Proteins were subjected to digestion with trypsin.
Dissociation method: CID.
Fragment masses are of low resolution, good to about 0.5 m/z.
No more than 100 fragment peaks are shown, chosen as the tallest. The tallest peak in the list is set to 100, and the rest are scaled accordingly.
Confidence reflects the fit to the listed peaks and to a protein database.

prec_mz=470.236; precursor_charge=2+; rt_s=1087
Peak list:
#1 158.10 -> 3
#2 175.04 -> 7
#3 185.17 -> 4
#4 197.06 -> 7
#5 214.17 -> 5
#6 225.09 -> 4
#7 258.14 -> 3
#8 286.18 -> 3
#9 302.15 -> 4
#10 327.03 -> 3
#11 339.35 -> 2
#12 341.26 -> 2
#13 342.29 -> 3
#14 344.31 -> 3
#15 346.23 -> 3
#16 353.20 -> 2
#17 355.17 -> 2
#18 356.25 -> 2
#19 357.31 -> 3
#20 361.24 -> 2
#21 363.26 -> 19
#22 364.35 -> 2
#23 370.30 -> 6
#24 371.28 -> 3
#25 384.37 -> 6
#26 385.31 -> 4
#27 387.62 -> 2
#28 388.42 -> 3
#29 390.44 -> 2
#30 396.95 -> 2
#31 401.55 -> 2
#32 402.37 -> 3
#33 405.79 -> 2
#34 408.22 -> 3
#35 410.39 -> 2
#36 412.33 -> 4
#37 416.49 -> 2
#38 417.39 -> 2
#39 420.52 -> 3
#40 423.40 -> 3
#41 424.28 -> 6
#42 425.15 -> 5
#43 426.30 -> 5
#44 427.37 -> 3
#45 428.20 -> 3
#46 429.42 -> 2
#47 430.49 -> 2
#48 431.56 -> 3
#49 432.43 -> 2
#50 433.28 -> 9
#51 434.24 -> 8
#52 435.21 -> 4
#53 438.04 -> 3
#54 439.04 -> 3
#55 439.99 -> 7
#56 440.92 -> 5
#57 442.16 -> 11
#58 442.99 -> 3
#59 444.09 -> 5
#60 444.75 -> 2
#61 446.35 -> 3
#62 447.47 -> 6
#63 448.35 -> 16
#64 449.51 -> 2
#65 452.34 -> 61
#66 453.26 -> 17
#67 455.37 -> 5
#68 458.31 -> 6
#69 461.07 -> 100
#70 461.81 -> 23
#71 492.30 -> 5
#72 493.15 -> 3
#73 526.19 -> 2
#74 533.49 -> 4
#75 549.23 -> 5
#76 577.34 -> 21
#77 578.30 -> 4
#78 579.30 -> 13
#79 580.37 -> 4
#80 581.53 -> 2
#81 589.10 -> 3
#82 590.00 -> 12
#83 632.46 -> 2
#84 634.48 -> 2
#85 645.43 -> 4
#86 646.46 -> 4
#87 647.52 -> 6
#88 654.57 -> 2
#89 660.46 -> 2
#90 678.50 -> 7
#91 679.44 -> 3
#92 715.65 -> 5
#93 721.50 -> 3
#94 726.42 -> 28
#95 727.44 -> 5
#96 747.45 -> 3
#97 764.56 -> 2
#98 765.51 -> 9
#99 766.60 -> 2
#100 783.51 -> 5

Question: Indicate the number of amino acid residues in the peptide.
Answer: Length: 8 residues.

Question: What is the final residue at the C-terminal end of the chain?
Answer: It is arginine (R).

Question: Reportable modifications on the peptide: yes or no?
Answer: Negative.

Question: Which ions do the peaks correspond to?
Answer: 461.07 is precursor-H2O++; 726.42 is y6+; 577.34 is b5+; 363.26 is y3+; 448.35 is b4+; 579.30 is y5+; 442.16 is y7++; 765.51 is b7+; 492.30 is y4+; 214.17 is b2+; 727.44 is y6+ isotope; 578.30 is b5+ isotope; 580.37 is y5+ isotope; 344.31 is b3-NH3+; 766.60 is b7+ isotope; 449.51 is b4+ isotope; 361.24 is b3+; 364.35 is y3+ isotope

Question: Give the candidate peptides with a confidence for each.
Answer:
#1 GRFSETSR: confident

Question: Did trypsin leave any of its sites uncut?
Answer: 1, C-terminal to R2.